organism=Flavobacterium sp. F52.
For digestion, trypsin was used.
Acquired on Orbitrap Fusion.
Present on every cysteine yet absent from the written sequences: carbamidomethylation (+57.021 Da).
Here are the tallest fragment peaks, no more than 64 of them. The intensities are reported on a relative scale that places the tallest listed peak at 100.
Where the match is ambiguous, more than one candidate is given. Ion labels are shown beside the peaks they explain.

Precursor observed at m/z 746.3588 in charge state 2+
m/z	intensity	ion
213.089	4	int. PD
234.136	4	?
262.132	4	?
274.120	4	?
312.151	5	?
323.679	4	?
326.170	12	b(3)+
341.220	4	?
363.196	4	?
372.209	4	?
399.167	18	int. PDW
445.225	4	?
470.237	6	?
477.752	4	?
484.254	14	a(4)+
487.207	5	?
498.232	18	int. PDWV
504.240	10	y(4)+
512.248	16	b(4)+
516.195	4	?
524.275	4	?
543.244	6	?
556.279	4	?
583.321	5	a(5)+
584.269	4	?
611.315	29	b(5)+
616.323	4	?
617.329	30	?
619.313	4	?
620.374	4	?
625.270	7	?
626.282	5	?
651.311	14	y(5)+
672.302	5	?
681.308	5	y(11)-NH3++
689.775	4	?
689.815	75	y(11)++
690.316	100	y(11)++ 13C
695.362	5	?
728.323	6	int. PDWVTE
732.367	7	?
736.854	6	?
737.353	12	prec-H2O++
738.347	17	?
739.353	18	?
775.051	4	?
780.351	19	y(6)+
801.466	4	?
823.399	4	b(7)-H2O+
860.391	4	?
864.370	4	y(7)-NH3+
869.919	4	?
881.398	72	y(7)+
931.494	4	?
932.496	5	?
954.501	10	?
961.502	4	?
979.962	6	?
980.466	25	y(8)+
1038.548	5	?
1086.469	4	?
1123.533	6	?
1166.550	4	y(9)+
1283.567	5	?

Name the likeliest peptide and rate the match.
LPDWVTEFNNEK
How sure: near certain
Other candidates: none found

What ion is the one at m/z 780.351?
m/z 780.351 is assigned as y(6)+, that is, the last 6 residues (EFNNEK), charge 1+.